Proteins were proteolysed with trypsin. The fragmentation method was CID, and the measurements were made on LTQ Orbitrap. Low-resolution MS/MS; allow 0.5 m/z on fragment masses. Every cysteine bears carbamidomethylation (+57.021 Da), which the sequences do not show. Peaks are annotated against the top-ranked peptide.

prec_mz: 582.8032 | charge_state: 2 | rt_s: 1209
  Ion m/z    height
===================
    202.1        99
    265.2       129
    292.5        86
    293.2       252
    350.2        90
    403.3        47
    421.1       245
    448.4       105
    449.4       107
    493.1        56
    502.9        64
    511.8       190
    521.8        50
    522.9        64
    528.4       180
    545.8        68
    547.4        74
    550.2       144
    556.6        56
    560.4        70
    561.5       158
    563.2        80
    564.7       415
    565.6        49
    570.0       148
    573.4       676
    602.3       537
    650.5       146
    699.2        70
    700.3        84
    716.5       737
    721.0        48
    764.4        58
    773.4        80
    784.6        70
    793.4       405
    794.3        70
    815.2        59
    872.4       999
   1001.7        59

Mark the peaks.
a2 at 265.2, b2 at 293.2, b3 at 350.2, a4 at 421.1, b4 at 449.4, b5 at 563.2, prec-H2O++ at 573.4, y6 at 602.3, y7 at 716.5, y9 at 872.4

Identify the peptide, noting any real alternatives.
- YEGVNPTGSIK	confident, 99%

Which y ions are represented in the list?
y6, y7 and y9.

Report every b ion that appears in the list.
b2, b3, b4 and b5.